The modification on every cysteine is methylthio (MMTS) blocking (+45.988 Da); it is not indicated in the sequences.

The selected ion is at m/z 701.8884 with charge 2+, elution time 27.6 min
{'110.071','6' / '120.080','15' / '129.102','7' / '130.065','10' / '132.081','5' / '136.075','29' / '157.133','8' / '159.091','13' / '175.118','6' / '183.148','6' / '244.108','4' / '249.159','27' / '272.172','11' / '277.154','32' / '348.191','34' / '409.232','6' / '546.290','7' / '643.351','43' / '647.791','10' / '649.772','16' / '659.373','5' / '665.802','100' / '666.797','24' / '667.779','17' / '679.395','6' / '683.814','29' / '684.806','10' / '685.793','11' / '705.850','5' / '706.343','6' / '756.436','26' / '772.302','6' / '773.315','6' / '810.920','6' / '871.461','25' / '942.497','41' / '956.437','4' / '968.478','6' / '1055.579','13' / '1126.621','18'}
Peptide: LYAIADLPAATQR
Conf.: 99%
Molecular formula: C63H103N17O19
Error: +0.5 ppm
Share of listed intensity explained: 45%
Ion assignments:
{'110.071','6' "unassigned" / '120.080','15' "unassigned" / '129.102','7' "unassigned" / '130.065','10' "unassigned" / '132.081','5' "unassigned" / '136.075','29' "Imm-Y" / '157.133','8' "unassigned" / '159.091','13' "unassigned" / '175.118','6' "y1" / '183.148','6' "unassigned" / '244.108','4' "unassigned" / '249.159','27' "a2" / '272.172','11' "unassigned" / '277.154','32' "b2" / '348.191','34' "b3" / '409.232','6' "unassigned" / '546.290','7' "unassigned" / '643.351','43' "y6" / '647.791','10' "unassigned" / '649.772','16' "unassigned" / '659.373','5' "unassigned" / '665.802','100' "unassigned" / '666.797','24' "unassigned" / '667.779','17' "unassigned" / '679.395','6' "unassigned" / '683.814','29' "unassigned" / '684.806','10' "unassigned" / '685.793','11' "unassigned" / '705.850','5' "unassigned" / '706.343','6' "unassigned" / '756.436','26' "y7" / '772.302','6' "unassigned" / '773.315','6' "unassigned" / '810.920','6' "unassigned" / '871.461','25' "y8" / '942.497','41' "y9" / '956.437','4' "unassigned" / '968.478','6' "unassigned" / '1055.579','13' "y10" / '1126.621','18' "y11"}

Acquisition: The protein sample was treated with trypsin for digestion. The measurements used Orbitrap Exploris 480 as the mass spectrometer and HCD for fragmentation.